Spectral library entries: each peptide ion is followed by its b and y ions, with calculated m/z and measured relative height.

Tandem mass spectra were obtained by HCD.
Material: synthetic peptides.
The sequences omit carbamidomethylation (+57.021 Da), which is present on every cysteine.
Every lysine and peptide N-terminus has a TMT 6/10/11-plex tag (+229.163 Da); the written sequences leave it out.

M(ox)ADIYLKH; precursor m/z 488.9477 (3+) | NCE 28
156.077=1.00 (y1)
257.171=0.09 (y2²⁺)
313.713=0.08 (y3²⁺)
395.245=0.07 (y4²⁺)
451.787=0.18 (y5²⁺)
513.335=0.28 (y2)
544.819=0.02 (y7²⁺)
563.270=0.21 (b3)
626.419=0.10 (y3)
655.383=0.46 (b7²⁺)
676.354=0.20 (b4)
789.482=0.04 (y4)
839.417=0.14 (b5)
952.501=0.02 (b6)

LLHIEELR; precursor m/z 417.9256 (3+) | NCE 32
175.119=0.15 (y1)
288.203=0.29 (y2)
297.202=0.36 (b3²⁺)
330.190=0.03 (y5²⁺)
343.254=0.33 (b1)
353.744=0.03 (b4²⁺)
398.719=0.08 (y6²⁺)
417.246=0.19 (y3)
418.266=0.28 (b5²⁺)
455.261=0.02 (y7²⁺)
456.338=1.00 (b2)
482.787=0.07 (b6²⁺)
539.329=0.01 (b7²⁺)
546.288=0.71 (y4)
593.397=0.42 (b3)
659.372=0.50 (y5)
796.431=0.04 (y6)
909.515=0.01 (y7)

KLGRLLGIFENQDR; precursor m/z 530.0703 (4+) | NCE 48
175.119=1.00 (y1)
290.146=0.11 (y2)
294.218=0.08 (b1²⁺)
305.216=0.17 (b4³⁺)
342.911=0.02 (b5³⁺)
350.760=0.08 (b2²⁺)
379.270=0.12 (b3²⁺)
380.606=0.02 (b6³⁺)
399.613=0.19 (b7³⁺)
418.204=0.11 (y3)
437.308=0.10 (b8³⁺)
457.321=0.11 (b4²⁺)
486.330=0.07 (b9³⁺)
513.863=0.03 (b5²⁺)
529.345=0.05 (b10³⁺)
532.247=0.34 (y4)
567.359=0.03 (b11³⁺)
570.405=0.06 (b6²⁺)
587.428=0.05 (b1)
598.916=0.30 (b7²⁺)
648.387=0.02 (b13³⁺)
655.458=0.09 (b8²⁺)
661.290=0.22 (y5)
728.992=0.04 (b9²⁺)
793.513=0.02 (b10²⁺)
808.358=0.22 (y6)
921.442=0.02 (y7)
978.464=0.10 (y8)
1091.548=0.03 (y9)
1196.824=0.02 (b7)
1204.632=0.03 (y10)

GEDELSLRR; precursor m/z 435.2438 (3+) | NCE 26
175.119=0.20 (y1)
222.656=0.02 (y3²⁺)
266.172=0.05 (y4²⁺)
322.714=0.65 (y5²⁺)
331.220=0.02 (y2)
387.235=1.00 (y6²⁺)
416.234=0.09 (b2)
444.304=0.02 (y3)
444.749=0.09 (y7²⁺)
531.261=0.68 (b3)
531.336=0.07 (y4)
565.306=0.25 (b8²⁺)
660.304=0.56 (b4)
773.388=0.05 (b5)
860.420=0.02 (b6)
973.504=0.01 (b7)

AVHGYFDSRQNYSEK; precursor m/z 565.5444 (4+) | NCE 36
269.171=0.83 (b3²⁺)
297.682=0.73 (b4²⁺)
301.207=0.27 (b1)
376.276=0.44 (y1)
379.213=0.14 (b5²⁺)
400.276=1.00 (b2)
452.748=0.03 (b6²⁺)
502.255=0.06 (b11³⁺)
505.318=0.19 (y2)
510.261=0.15 (b7²⁺)
537.335=0.17 (b3)
577.312=0.05 (y7²⁺)
592.350=0.34 (y3)
594.356=0.23 (b4)
620.634=0.03 (y13³⁺)
620.828=0.80 (y8²⁺)
631.828=0.02 (b9²⁺)
678.341=0.37 (y9²⁺)
751.875=0.62 (y10²⁺)
752.878=0.38 (b11²⁺)
755.414=0.09 (y4)
757.419=0.08 (b5)
833.407=0.27 (y11²⁺)
834.410=0.13 (b12²⁺)
861.918=0.60 (y12²⁺)
869.457=0.07 (y5)
942.447=0.04 (b14²⁺)
997.515=0.07 (y6)
1019.515=0.05 (b7)

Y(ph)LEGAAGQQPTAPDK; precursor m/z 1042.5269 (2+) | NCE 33
376.276=0.86 (y1)
473.200=0.21 (b1)
491.303=0.04 (y2)
586.284=0.11 (b2)
588.355=1.00 (y3)
659.393=0.24 (y4)
715.327=0.26 (b3)
760.440=0.06 (y5)
772.348=0.11 (b4)
843.385=0.24 (b5)
857.493=0.83 (y6)
914.422=0.23 (b6)
971.444=0.09 (b7)
985.552=0.10 (y7)
1099.502=0.24 (b8)
1113.610=0.02 (y8)
1170.632=0.15 (y9)
1227.561=0.45 (b9)
1241.669=0.08 (y10)
1312.706=0.02 (y11)
1324.614=0.02 (b10)
1369.727=0.10 (y12)
1425.661=0.04 (b11)
1496.698=0.08 (b12)
1498.770=0.04 (y13)
1611.854=0.05 (y14)
1708.778=0.08 (b14)

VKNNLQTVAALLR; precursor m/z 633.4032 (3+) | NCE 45
175.119=1.00 (y1)
288.203=0.12 (y2)
329.239=0.21 (b1)
343.752=0.10 (b2²⁺)
400.773=0.20 (b3²⁺)
401.287=0.15 (y3)
457.795=0.73 (b4²⁺)
472.324=0.15 (y4)
514.337=0.34 (b5²⁺)
543.361=0.28 (y5)
578.366=0.53 (b6²⁺)
628.890=0.51 (b7²⁺)
642.430=0.24 (y6)
678.424=0.20 (b8²⁺)
713.943=0.20 (b9²⁺)
743.477=0.25 (y7)
749.461=0.05 (b10²⁺)
785.486=0.06 (y12²⁺)
800.539=0.04 (b3)
871.536=0.33 (y8)
914.582=0.05 (b4)
984.620=0.05 (y9)
1098.663=0.06 (y10)
1212.706=0.04 (y11)

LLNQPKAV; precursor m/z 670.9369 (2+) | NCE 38
343.254=0.68 (b1)
456.338=0.36 (b2)
546.381=0.06 (y3)
570.381=0.37 (b3)
576.879=0.31 (b6²⁺)
612.397=0.23 (b7²⁺)
643.434=1.00 (y4)
698.440=0.55 (b4)
771.493=0.13 (y5)
795.493=0.02 (b5)
885.536=0.26 (y6)
998.620=0.27 (y7)

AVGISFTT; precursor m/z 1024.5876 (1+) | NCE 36
221.113=0.02 (y2)
301.207=0.71 (b1)
400.276=0.41 (b2)
457.297=1.00 (b3)
570.381=0.38 (b4)
657.413=0.36 (b5)
804.482=0.07 (b6)
905.529=0.04 (b7)

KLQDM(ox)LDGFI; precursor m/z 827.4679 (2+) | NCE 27
279.170=0.03 (y2)
545.820=0.06 (b5²⁺)
587.428=0.05 (b1)
602.362=0.14 (b6²⁺)
659.876=1.00 (b7²⁺)
688.386=0.26 (b8²⁺)
700.512=0.02 (b2)
711.338=0.03 (y6)
761.921=0.79 (b9²⁺)
943.598=0.07 (b4)
1203.717=0.01 (b6)
1318.744=0.01 (b7)

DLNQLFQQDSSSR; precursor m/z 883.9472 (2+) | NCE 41
175.119=0.33 (y1)
262.151=0.09 (y2)
345.197=1.00 (b1)
349.183=0.08 (y3)
436.215=0.87 (y4)
458.281=0.24 (b2)
551.242=0.07 (y5)
572.324=0.38 (b3)
679.301=0.05 (y6)
700.383=0.49 (b4)
807.359=0.05 (y7)
813.467=0.20 (b5)
954.428=0.08 (y8)
960.535=0.07 (b6)
1067.512=0.05 (y9)
1088.594=0.02 (b7)
1195.570=0.02 (y10)
1309.613=0.04 (y11)
1331.679=0.01 (b9)
1422.697=0.07 (y12)
1592.775=0.02 (b12)

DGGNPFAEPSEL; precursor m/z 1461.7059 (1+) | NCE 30
345.197=0.06 (b1)
402.219=0.01 (b2)
445.229=0.07 (y4)
459.240=0.02 (b3)
573.283=0.29 (b4)
574.272=0.02 (y5)
670.336=0.05 (b5)
817.404=0.22 (b6)
888.441=0.32 (b7)
889.430=0.11 (y8)
1017.484=1.00 (b8)
1114.537=0.03 (b9)
1201.569=0.03 (b10)
1330.611=0.09 (b11)

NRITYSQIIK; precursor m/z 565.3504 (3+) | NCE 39
245.184=0.03 (y2²⁺)
250.661=0.20 (b2²⁺)
307.203=0.02 (b3²⁺)
344.213=0.03 (b1)
357.727=0.09 (b4²⁺)
376.276=1.00 (y1)
439.258=0.06 (b5²⁺)
482.774=0.16 (b6²⁺)
489.360=1.00 (y2)
500.314=0.03 (b2)
546.804=0.75 (b7²⁺)
602.444=0.32 (y3)
603.346=0.27 (b8²⁺)
613.398=0.01 (b3)
659.888=0.08 (b9²⁺)
675.919=0.01 (y9²⁺)
730.502=0.06 (y4)
817.534=0.08 (y5)
877.509=0.02 (b5)
964.541=0.04 (b6)
980.598=0.02 (y6)
1092.600=0.09 (b7)
1205.684=0.03 (b8)
1318.768=0.02 (b9)